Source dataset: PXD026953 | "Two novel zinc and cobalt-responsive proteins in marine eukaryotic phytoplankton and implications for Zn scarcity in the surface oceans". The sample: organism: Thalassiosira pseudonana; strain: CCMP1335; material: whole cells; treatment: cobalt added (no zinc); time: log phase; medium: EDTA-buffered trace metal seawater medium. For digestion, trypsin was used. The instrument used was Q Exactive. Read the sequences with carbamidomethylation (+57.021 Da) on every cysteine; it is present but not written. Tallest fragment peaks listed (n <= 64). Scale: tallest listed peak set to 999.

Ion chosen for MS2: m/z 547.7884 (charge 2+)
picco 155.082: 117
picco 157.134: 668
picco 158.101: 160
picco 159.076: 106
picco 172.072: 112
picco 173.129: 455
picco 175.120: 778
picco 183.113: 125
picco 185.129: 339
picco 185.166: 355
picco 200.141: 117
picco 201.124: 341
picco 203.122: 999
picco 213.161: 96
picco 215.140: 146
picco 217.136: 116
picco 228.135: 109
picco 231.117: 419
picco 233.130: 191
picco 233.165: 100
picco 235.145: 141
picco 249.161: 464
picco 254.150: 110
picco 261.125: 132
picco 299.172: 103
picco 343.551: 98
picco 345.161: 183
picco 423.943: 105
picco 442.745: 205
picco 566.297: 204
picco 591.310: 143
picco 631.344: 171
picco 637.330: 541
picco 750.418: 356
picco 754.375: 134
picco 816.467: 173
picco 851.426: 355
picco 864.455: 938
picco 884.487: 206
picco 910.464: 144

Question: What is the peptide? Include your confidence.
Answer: MVNLAYVER - very high

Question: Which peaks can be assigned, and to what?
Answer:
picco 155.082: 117 ?
picco 157.134: 668 internal LA-28
picco 158.101: 160 ?
picco 159.076: 106 ?
picco 172.072: 112 ?
picco 173.129: 455 ?
picco 175.120: 778 y1
picco 183.113: 125 ?
picco 185.129: 339 internal LA
picco 185.166: 355 ?
picco 200.141: 117 internal NL-28
picco 201.124: 341 ?
picco 203.122: 999 a2
picco 213.161: 96 ?
picco 215.140: 146 ?
picco 217.136: 116 ?
picco 228.135: 109 internal NL
picco 231.117: 419 b2
picco 233.130: 191 ?
picco 233.165: 100 ?
picco 235.145: 141 ?
picco 249.161: 464 ?
picco 254.150: 110 ?
picco 261.125: 132 ?
picco 299.172: 103 internal NLA
picco 343.551: 98 ?
picco 345.161: 183 b3
picco 423.943: 105 ?
picco 442.745: 205 ?
picco 566.297: 204 y4
picco 591.310: 143 ?
picco 631.344: 171 ?
picco 637.330: 541 y5
picco 750.418: 356 y6
picco 754.375: 134 ?
picco 816.467: 173 ?
picco 851.426: 355 ?
picco 864.455: 938 y7
picco 884.487: 206 ?
picco 910.464: 144 ?